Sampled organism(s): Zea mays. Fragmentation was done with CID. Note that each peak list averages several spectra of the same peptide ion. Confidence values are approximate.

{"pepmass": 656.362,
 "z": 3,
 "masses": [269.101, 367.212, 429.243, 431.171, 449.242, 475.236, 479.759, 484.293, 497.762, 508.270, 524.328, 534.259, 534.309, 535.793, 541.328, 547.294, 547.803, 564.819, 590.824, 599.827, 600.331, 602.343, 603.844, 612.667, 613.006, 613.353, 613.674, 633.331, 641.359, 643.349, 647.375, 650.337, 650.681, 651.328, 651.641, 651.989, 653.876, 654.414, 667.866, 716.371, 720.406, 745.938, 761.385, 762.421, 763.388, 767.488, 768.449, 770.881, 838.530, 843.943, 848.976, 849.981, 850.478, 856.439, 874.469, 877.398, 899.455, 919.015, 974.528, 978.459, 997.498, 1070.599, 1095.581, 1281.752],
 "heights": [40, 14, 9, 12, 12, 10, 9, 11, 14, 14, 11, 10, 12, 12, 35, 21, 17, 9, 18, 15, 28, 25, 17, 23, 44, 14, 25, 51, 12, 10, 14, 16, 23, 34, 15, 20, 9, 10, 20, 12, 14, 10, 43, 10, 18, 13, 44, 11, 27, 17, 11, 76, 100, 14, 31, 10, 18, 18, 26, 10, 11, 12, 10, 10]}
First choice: MHYVRPIPVLQVDMLR
Match confidence: near certain, 99%
Could also be: none found
Monoisotopic mass: 1966.0645 Da; Intensity explained: 47%; Order not fixed by the main ion series: V4-I7, D13-R16
Marked peaks: 534.259: y4, 633.331: y5, 761.385: y6, 874.469: y7, 1070.599: y9, 535.793: y9²⁺, 768.449: y13²⁺, 849.981: y14²⁺, 612.667: y15³⁺, 269.101: b2, 449.242: b7²⁺, 497.762: b8²⁺, 547.294: b9²⁺, 603.844: b10²⁺, 667.866: b11²⁺, 650.681: p-NH3³⁺, 547.803: b9²⁺+i, 613.006: y15³⁺+i, 850.478: y14²⁺+i